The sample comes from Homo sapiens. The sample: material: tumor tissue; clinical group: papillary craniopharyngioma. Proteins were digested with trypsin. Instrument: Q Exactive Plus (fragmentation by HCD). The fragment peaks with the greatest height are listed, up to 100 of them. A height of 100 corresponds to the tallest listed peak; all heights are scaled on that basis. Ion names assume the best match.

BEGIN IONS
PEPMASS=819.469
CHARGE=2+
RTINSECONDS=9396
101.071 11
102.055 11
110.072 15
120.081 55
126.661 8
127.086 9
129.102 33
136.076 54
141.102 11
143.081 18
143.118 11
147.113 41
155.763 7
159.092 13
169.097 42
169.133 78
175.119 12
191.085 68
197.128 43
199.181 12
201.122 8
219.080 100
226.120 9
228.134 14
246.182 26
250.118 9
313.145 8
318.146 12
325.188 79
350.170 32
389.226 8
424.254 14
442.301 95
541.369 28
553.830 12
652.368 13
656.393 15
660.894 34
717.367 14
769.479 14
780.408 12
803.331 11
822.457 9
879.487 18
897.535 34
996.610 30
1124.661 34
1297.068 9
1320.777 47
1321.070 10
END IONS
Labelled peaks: {"147.113": "y1 +K", "246.182": "y2 +V", "442.301": "y4 +PV", "541.369": "y5 +V", "656.393": "y6 +D", "769.479": "y7 +L", "897.535": "y8 +Q", "996.610": "y9 +V", "1124.661": "y10 +Q", "1320.777": "y12 +PV", "660.894": "y12++", "219.080": "b2 +SM", "318.146": "b3 +V", "129.102": "y1-H2O", "553.830": "y10-H2O++", "191.085": "a2", "169.133": "internal-VP-CO", "197.128": "internal-VP", "228.134": "internal-VQ", "325.188": "internal-PVQ", "424.254": "internal-VPVQ", "101.071": "immonium Q"}
Best hit: SMVPVQVQLDVPVVK
Confidence: secure
PTMs: none; Matched intensity: 66%; Bonds covered: 11 of 14; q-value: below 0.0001; Source protein: Regulator of chromosome condensation (RCC1, P18754); Species: Homo sapiens; Observed mass: 1636.923 Da; Order not shown by the fragments: S1-M2, P4-V5, P12-V13